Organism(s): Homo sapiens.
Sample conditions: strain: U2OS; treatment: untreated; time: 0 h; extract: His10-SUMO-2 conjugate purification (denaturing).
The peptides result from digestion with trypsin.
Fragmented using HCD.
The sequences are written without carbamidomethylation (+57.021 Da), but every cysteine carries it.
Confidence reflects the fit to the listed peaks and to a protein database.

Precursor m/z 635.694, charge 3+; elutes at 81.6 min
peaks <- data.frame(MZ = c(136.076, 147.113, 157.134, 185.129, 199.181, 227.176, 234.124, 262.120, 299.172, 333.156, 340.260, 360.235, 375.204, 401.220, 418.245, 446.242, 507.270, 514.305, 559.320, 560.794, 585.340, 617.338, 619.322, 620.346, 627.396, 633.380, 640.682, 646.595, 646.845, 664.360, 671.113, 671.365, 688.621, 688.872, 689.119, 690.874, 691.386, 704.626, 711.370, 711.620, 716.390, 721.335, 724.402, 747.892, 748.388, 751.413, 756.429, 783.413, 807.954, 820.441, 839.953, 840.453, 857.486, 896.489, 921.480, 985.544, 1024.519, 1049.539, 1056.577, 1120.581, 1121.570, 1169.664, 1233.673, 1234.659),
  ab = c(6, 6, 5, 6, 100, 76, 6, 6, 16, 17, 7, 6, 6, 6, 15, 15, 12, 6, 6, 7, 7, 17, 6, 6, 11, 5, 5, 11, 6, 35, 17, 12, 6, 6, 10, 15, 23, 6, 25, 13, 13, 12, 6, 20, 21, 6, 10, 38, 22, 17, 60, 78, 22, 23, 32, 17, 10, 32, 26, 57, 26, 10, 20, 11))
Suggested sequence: ILLANFLAQTEALM[Oxidation]RGK
P(correct): 99%
Also possible: none close
Molecular formula: C85H145N23O24S
Monoisotopic mass: 1904.0554 Da
Bond coverage: 15 of 16
From protein: Glucose-6-phosphate isomerase (GPI, P06744)
Taxon: Homo sapiens
Measured neutral mass: 1904.060 Da
Order taken from the database: R15-G16
Matched peaks: 147.113: y_1, 157.134: internal LA-CO, 185.129: internal LA, 199.181: a_2, 227.176: b_2, 234.124: internal NF-CO, 262.120: internal NF, 299.172: internal LAN, 333.156: internal ANF, 340.260: b_3, 360.235: y_3, 375.204: internal NFL, 446.242: internal LANF, 507.270: y_4, 560.794: y_10^2, 585.340: y_11-CH4SO^2, 617.338: y_11^2, 620.346: y_5, 627.396: y_6-CH4SO, 690.874: y_12^2, 691.386: y_6, 747.892: y_13^2, 748.388: y_13^2 iso1, 751.413: y_14-CH4SO^2, 783.413: y_14^2, 807.954: y_15-CH4SO^2, 820.441: y_7, 839.953: y_15^2, 840.453: y_15^2 iso1, 857.486: y_8-CH4SO, 896.489: y_16^2, 921.480: y_8, 985.544: y_9-CH4SO, 1049.539: y_9, 1056.577: y_10-CH4SO, 1120.581: y_10, 1169.664: y_11-CH4SO, 1233.673: y_11